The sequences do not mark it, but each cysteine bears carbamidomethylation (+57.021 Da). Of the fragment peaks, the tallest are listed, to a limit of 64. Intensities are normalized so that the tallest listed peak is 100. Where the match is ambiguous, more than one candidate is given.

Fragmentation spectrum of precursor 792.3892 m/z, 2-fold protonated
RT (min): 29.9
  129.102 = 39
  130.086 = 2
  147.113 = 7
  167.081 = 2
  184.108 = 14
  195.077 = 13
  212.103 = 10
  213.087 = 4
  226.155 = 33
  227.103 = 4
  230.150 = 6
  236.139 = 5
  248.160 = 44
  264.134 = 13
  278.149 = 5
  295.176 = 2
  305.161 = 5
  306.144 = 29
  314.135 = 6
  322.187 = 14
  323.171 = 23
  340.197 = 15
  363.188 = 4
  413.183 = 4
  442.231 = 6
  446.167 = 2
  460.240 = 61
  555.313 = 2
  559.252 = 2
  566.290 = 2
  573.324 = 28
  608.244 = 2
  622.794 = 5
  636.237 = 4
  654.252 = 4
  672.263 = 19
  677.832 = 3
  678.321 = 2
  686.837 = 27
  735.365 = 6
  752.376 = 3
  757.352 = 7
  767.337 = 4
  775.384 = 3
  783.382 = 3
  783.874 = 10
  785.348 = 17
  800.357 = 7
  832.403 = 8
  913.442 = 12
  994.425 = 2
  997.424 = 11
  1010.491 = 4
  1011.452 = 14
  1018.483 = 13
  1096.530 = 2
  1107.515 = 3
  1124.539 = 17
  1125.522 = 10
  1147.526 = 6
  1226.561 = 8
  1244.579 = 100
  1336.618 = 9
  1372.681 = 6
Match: NPKPEWGSDIPDTK
Est. probability: 99%
PTMs: none | Formula: C70H106N18O24 | Precursor mass error: +0.7 ppm | Share of listed intensity explained: 81% | Cleavages seen: 12 of 13 | Source protein: asparagine synthase (glutamine-hydrolyzing) (SMACR_05583, A0A8S8ZE15) | Observed mass: 1582.764 Da | Order not fixed by the main ion series: S8-D9
Fragment matches:
- y1-H2O, 129.102
- y1-NH3, 130.086
- y1, 147.113
- a2, 184.108
- b2-NH3, 195.077
- b2, 212.103
- int. PD, 213.087
- int. PK, 226.155
- int. PE, 227.103
- y2-H2O, 230.150
- y2, 248.160
- int. PDT, 314.135
- b3-H2O, 322.187
- b3-NH3, 323.171
- b3, 340.197
- y3, 363.188
- int. PEW, 413.183
- y4-H2O, 442.231
- int. WGSD, 446.167
- y4, 460.240
- y5-H2O, 555.313
- b5, 566.290
- y5, 573.324
- y11++, 622.794
- int. PEWGSD, 672.263
- y12-H2O++, 677.832
- y12-NH3++, 678.321
- y12++, 686.837
- y13++, 735.365
- b6, 752.376
- y7, 775.384
- p-H2O++, 783.382
- p-NH3++, 783.874
- y8, 832.403
- b9-NH3, 994.425
- b9, 1011.452
- y9, 1018.483
- b10-NH3, 1107.515
- b10, 1124.539
- y10, 1147.526
- y11-H2O, 1226.561
- y11, 1244.579
- b12, 1336.618
- y12, 1372.681

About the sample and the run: The origin of the sample is Sordaria macrospora. Experimental condition: strain: R19027 (wild type); genotype: wild type; genome: PRJNA391581; material: mycelium; time: 7 days; medium: BMM liquid medium; method: trypsin digestion, pH 8. The digest was prepared with trypsin.